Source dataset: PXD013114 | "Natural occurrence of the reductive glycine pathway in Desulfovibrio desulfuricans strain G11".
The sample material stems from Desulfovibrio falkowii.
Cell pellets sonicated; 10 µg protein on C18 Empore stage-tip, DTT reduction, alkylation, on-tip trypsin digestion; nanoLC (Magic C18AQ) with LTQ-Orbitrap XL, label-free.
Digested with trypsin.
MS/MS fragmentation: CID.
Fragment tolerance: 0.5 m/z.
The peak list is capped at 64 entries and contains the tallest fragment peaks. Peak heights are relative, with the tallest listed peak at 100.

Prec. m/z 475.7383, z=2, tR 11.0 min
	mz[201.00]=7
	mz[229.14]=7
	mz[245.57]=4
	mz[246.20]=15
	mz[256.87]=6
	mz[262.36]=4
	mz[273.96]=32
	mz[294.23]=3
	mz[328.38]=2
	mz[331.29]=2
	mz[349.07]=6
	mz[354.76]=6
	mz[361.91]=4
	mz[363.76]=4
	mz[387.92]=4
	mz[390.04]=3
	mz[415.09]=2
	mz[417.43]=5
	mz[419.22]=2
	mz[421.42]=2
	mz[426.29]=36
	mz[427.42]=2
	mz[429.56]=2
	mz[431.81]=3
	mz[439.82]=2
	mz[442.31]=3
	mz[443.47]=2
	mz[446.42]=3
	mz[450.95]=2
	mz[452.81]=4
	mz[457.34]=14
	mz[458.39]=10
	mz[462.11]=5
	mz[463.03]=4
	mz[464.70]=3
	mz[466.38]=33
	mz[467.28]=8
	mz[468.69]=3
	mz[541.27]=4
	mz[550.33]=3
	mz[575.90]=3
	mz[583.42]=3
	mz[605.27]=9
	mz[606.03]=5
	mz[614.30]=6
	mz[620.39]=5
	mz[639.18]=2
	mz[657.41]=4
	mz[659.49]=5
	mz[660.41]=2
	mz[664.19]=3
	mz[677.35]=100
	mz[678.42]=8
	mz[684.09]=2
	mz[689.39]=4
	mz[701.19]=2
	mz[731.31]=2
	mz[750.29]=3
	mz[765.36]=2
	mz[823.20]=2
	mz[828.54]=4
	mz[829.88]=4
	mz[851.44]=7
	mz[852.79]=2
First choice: VC[Propionamide]GGTLSSR (99%)
Modifications: propionamide on C2
Molecular formula: C37H67N13O14S
Calculated mass: 949.4651 Da
Bond coverage: 5 of 8
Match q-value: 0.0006
Residues the ladder does not order: G4-L6, S8-R9
Peak identities:
ion	m/z
a2	246.20
b2	273.96
y3	349.07
y8^2	426.29
precursor-H2O^2	466.38
y6	620.39
y7	677.35
y7+i	678.42
b7	689.39
y8	851.44